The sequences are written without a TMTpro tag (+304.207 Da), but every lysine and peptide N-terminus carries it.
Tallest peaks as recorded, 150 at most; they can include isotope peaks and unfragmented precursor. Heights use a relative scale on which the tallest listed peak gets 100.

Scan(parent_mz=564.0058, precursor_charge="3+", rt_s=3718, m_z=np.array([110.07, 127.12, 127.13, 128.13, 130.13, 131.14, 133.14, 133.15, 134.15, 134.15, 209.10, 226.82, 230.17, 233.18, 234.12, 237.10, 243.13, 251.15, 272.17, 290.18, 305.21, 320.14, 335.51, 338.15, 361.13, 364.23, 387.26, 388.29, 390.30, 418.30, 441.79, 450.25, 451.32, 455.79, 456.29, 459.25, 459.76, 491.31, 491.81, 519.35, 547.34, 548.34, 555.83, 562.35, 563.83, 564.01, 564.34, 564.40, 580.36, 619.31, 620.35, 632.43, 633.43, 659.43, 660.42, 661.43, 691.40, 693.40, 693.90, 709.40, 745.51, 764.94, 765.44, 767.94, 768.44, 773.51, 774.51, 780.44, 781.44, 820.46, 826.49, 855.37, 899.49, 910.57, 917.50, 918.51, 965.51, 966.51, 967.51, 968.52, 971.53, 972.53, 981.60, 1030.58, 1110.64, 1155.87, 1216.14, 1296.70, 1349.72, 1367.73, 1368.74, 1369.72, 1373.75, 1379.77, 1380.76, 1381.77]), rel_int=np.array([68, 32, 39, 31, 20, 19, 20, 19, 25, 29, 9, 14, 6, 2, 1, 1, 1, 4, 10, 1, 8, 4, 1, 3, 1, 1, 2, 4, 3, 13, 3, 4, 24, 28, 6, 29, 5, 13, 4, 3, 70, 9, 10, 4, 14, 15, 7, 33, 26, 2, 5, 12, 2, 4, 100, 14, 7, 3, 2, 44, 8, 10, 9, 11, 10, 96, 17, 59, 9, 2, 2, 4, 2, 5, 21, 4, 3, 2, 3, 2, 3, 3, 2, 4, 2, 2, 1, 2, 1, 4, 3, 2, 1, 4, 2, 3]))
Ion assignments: Imm-H (110.07); reporter ion (127.12); reporter ion (127.13); reporter ion (128.13); reporter ion (130.13); reporter ion (131.14); reporter ion (133.14); reporter ion (133.15); reporter ion (134.15); reporter ion (134.15); internal-HA (209.10); internal-EI (243.13); internal-IH (251.15); whole tag (305.21); internal-HAE-H2O (320.14); internal-HAE (338.15); internal-IIH (364.23); a1 (390.30); b1 (418.30); y5-H2O(2+) (450.25); y1 (451.32); b5(2+) (455.79); b5(2+) M+1 (456.29); y5(2+) (459.25); y5(2+) M+1 (459.76); b6(2+) (491.31); b6(2+) M+1 (491.81); a2 (519.35); b2 (547.34); b2 M+1 (548.34); b7(2+) (555.83); y2-H2O (562.35); prec(3+) (564.01); prec(3+) M+1 (564.34); y2 (580.36); b8(2+) (620.35); a3 (632.43); a3 M+1 (633.43); b3 (660.42); b3 M+1 (661.43); y3-H2O (691.40); y3 (709.40); a4 (745.51); b4 (773.51); b4 M+1 (774.51); y4 (780.44); y4 M+1 (781.44); y5-H2O (899.49); b5 (910.57); y5 (917.50); y5 M+1 (918.51); b6 (981.60); y6 (1030.58); b7 (1110.64)
Sequences that fit:
#1 LEIIHAEEK: 99%
Modifications: only the fixed ones
Chemical formula: C64[13C]14H130N14[15N]4O22
Monoisotopic mass: 1688.9958 Da
Mass error: -0.1 ppm
Bonds covered: 8 of 8
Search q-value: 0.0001
Species: Bdellovibrio bacteriovorus
Observed mass: 1688.996 Da

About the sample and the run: This one is from Bdellovibrio bacteriovorus HD100. Sample details: strain: HD100 and K-12 MG1655; material: cell pellet; genotype: wild type; medium: Ca/HEPES buffer. Protease for the digest: trypsin. The measurements were made on Orbitrap Fusion Lumos.